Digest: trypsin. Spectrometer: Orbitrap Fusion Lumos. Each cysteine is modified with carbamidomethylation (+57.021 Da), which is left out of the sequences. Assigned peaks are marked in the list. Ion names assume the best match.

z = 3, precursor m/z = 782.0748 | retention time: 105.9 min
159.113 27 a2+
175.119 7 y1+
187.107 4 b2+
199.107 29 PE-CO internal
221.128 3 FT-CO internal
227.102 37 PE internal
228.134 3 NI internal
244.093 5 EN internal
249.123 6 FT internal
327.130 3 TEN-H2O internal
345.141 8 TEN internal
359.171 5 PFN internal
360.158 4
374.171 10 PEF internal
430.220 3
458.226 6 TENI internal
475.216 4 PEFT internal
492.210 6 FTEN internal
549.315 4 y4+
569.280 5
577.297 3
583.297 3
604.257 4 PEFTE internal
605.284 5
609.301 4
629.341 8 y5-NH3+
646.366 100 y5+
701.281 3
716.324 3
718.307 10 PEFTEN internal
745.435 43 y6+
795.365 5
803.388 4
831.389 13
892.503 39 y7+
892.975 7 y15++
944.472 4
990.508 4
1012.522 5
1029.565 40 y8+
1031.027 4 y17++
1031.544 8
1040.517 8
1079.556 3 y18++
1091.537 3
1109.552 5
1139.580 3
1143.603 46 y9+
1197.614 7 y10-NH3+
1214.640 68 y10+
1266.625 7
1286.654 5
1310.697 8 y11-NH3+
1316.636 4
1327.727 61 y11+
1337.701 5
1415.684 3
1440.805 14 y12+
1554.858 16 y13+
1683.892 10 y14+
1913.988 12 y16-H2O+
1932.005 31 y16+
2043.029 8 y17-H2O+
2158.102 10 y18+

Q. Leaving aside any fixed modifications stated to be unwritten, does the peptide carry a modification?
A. No, none to report.

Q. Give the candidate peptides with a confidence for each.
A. SVPEFTENILANHFVPFNIR (very strong)

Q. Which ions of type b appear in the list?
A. b2.

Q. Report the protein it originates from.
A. FAS1 domain-containing protein (g.37768, A0A1B6ETK5, Cuerna arida), residues 236 to 255.

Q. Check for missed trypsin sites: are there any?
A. There are none.

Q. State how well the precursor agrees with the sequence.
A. By calculation the m/z is 782.0743, which means an error of +0.6 ppm.